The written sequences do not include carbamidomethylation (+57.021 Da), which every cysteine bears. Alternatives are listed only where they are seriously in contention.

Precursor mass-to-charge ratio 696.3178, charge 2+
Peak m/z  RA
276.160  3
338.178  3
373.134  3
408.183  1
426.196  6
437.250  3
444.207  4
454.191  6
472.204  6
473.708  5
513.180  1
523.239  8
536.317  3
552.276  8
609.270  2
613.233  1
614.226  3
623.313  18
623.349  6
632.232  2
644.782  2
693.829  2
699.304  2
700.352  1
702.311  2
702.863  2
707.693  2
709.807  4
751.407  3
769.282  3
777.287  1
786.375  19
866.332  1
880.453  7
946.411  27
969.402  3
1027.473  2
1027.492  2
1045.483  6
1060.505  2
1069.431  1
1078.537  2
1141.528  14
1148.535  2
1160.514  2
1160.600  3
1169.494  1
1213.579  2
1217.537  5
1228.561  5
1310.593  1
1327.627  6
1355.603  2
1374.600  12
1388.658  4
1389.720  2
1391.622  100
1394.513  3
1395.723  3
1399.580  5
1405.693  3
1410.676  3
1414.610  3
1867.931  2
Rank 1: YSNM[+15.9949]EQSLFTR
Probability correct: 90%
PTMs: oxidation on M4; Precursor error: +1.7 ppm; Bond coverage: 8 of 10; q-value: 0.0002; Protein: RNA helicase aquarius (Aqr, Q8CFQ3); Species: Mus musculus; Precursor neutral mass: 1390.621 Da; Order taken from the database: F9-R11
Assigned peaks: 536.32 y4, 623.35 y5, 751.41 y6, 769.28 b6, 880.45 y7, 969.40 b8, 1027.49 y8, 1141.53 y9, 1228.56 y10, 1391.62 precursor

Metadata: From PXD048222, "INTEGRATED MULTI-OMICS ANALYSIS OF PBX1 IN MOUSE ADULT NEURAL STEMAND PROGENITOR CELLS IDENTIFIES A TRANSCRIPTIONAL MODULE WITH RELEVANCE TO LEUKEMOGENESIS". Sample origin: Mus musculus. Enzymatic digestion was performed using trypsin. The mass spectrometer was timsTOF Pro 2. The software merged each recognised isotope cluster into one peak at charge 1.